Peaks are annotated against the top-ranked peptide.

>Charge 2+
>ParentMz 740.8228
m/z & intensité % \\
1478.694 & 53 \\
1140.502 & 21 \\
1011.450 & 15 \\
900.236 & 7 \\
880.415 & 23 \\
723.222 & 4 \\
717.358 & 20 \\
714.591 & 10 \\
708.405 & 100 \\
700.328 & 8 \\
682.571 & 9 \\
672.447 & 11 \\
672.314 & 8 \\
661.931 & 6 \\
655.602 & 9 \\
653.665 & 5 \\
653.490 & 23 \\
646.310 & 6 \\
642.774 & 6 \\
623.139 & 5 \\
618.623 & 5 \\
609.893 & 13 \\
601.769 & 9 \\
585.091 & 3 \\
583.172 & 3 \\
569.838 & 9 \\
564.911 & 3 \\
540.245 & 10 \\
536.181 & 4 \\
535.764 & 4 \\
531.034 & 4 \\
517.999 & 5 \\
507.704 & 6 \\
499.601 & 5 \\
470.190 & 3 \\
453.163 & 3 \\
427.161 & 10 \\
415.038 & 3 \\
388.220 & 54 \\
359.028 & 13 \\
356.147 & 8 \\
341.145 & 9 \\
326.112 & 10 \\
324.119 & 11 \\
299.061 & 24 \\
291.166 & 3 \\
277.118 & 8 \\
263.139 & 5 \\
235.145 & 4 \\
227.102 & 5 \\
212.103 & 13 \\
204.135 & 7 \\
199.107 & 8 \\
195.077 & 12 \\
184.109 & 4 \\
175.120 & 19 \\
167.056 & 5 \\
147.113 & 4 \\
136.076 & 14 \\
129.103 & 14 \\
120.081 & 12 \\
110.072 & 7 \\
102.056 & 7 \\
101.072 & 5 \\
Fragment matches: 147.113 = y1 +K, 204.135 = y2 +G, 291.166 = y3 +S, 388.220 = y4 +P, 717.358 = y7 +SNQ, 880.415 = y8 +Y, 1011.450 = y9 +M, 1140.502 = y10 +E, 212.103 = b2 +NP, 341.145 = b3 +E, 470.190 = b4 +E, 129.103 = y1-18, 700.328 = y7-17, 195.077 = b2-17, 324.119 = b3-17, 453.163 = b4-17, 184.109 = a2, 356.147 = int. PEE, 101.072 = imm. Q, 102.056 = imm. E, 136.076 = imm. Y
Proposed peptide: NPEEMYSNQPSGK (prob. 99%)
Modifications: none; Chemical formula: C61H93N17O24S; Explained intensity: 35%; Bonds covered: 9 of 12; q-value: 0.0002; Source protein: Alternative oxidase, mitochondrial (AOX, Q26710); Organism: Trypanosoma brucei; Observed mass: 1479.631 Da; Order taken from the database: N1-P2, S7-Q9

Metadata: Origin (species): Trypanosoma brucei. Sample details: material: cells; time: bloodstream form. Proteins were subjected to digestion with trypsin. The data come from Q Exactive. Multiply charged fragments may be listed at their singly charged m/z, since the data were charge-deconvoluted.